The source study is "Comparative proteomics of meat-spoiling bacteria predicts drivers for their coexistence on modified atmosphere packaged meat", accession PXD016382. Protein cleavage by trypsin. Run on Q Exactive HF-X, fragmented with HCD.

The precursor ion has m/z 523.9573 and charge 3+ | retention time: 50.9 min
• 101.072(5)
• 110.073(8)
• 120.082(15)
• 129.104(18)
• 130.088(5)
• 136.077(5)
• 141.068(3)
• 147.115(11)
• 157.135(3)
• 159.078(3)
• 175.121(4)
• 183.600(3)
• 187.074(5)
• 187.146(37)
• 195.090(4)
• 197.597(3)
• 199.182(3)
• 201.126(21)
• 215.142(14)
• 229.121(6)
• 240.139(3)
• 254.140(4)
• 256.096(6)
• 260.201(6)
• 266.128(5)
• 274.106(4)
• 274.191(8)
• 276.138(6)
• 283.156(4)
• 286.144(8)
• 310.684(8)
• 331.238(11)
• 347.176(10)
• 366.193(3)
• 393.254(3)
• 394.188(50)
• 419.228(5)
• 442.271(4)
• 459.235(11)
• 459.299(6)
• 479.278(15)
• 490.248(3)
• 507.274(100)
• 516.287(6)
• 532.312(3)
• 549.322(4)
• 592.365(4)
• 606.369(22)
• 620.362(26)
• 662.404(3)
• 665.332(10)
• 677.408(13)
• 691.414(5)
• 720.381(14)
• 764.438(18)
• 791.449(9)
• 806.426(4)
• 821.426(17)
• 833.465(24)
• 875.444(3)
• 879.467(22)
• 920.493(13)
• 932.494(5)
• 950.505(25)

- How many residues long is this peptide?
  Peptide length = 15 residues.

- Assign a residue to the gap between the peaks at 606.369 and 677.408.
  Taking the difference yields 71.039, in agreement with alanine (A), residue mass 71.037.

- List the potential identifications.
  HGAQLLADSAFQALK
Posterior probability: 0.99
Next best: nothing close

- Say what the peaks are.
  147.115 [y1], 260.201 [y2], 331.238 [y3], 459.299 [y4], 606.369 [y5], 677.408 [y6], 764.438 [y7], 879.467 [y8], 950.505 [y9], 195.090 [b2], 266.128 [b3], 394.188 [b4], 197.597 [b4²⁺], 507.274 [b5], 254.140 [b5²⁺], 620.362 [b6], 310.684 [b6²⁺], 806.426 [b8], 129.104 [y1-H2O], 130.088 [y1-NH3], 442.271 [y4-NH3], 932.494 [y9-H2O], 490.248 [b5-NH3], 875.444 [b9-H2O], 366.193 [a4], 479.278 [a5], 592.365 [a6], 141.068 [int. SA-H2O], 159.078 [int. SA], 187.074 [int. AD], 256.096 [int. ADS-H2O], 274.106 [int. ADS], 276.138 [int. FQ], 347.176 [int. AFQ], 101.072 [Q immonium], 110.073 [H immonium], 120.082 [F immonium]
Apparently also in the isolation window: TILGMISNAK (2+), giving 215.142 [b2], 419.228 [y4], 516.287 [b5], 532.312 [y5], 720.381 [y7], 833.465 [y8]